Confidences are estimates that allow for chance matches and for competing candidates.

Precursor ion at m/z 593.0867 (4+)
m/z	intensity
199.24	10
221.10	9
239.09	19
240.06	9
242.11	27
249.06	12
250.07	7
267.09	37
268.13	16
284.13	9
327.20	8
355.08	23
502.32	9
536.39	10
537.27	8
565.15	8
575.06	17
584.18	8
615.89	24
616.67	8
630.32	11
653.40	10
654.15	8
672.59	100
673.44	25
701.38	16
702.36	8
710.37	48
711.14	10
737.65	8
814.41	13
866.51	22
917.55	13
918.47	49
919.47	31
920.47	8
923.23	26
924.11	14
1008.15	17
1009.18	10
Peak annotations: {"502.32": "y4", "630.32": "y5", "701.38": "y6", "814.41": "y7", "536.39": "y9^2", "737.65": "y12^2", "866.51": "y14^2", "923.23": "y15^2", "615.89": "y15^3", "653.40": "y16^3", "1008.15": "y17^2", "672.59": "y17^3", "710.37": "y18^3", "242.11": "b3", "355.08": "b4", "327.20": "a4", "702.36": "y6 M+1"}
Candidates, best first:
* AGLLGLLEEMRDEKLAQLITR	tentative, 50%
* AGLLGLLEEMRDEKLAQIITR	tentative, 50%
These differ only by I and L, which have the same mass.
Observed mass: 2368.318 Da

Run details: The sample derives from Homo sapiens. Conditions of this sample: material: skeletal muscle biopsy; clinical group: healthy (no neuromuscular disorder); extract: whole tissue protein lysate, tryptic digest. Proteins were subjected to digestion with trypsin. Which instrument and fragmentation? Orbitrap Fusion Lumos and HCD. Expect fragment mass errors of up to 0.5 m/z.